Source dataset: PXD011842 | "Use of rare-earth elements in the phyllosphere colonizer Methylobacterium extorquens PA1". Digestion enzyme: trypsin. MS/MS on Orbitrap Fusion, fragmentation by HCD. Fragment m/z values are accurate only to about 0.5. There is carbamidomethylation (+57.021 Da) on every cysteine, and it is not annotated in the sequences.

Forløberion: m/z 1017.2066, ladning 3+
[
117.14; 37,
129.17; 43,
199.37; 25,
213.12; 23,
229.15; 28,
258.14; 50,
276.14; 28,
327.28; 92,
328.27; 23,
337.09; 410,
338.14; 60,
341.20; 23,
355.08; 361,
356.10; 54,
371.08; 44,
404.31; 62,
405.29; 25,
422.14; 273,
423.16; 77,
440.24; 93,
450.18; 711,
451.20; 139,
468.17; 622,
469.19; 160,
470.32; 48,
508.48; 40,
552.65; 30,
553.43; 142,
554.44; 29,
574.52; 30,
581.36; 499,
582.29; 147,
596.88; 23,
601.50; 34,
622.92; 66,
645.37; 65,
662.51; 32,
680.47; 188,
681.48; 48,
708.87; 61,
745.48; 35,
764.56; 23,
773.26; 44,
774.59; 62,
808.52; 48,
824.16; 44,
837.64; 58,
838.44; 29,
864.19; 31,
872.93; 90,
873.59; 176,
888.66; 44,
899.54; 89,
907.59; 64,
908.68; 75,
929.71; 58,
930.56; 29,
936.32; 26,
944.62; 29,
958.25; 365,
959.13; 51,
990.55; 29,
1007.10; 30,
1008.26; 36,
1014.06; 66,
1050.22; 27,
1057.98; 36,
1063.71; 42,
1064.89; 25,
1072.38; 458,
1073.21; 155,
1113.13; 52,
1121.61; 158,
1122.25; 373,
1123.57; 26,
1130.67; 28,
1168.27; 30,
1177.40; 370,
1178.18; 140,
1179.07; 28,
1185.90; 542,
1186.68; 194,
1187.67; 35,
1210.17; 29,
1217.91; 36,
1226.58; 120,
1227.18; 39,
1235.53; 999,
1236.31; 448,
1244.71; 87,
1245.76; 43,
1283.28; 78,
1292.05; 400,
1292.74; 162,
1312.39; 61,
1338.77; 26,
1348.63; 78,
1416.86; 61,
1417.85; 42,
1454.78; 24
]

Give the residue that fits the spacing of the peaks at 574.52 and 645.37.
The match is alanine (A): gap 70.85, residue mass 71.04.

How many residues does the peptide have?
It contains 31 residues.

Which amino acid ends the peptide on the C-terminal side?
Lysine, K.

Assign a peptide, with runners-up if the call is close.
  [Gln->pyro-Glu]-QVGSLIVQVLDGIAEKGDGGDAAVEAAVKEK, secure, 99%

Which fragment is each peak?
276.14 y2
404.31 y3
574.52 y5
645.37 y6
774.59 y7
873.59 y8
944.62 y9
1130.67 y11
1244.71 y13
1416.86 y15
708.87 y15(2+)
872.93 y18(2+)
929.71 y19(2+)
958.25 y20(2+)
1072.38 y22(2+)
1121.61 y23(2+)
1185.90 y24(2+)
1235.53 y25(2+)
1292.05 y26(2+)
899.54 y27(3+)
355.08 b4
468.17 b5
581.36 b6
680.47 b7
808.52 b8
907.59 b9
129.17 y1-H2O
258.14 y2-H2O
337.09 b4-H2O
450.18 b5-H2O
327.28 a4
440.24 a5
553.43 a6
356.10 b4+i
451.20 b5-H2O+i
469.19 b5+i
582.29 b6+i
681.48 b7+i
1245.76 y13+i
1417.85 y15+i

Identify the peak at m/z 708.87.
You are looking at y15(2+) at m/z 708.87, which corresponds to the last 15 residues (GDGGDAAVEAAVKEK), charge 2+.

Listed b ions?
b4, b5, b6, b7, b8 and b9.

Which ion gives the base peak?
m/z 1235.53: y25(2+), the last 25 residues (VQVLDGIAEKGDGGDAAVEAAVKEK), charge 2+.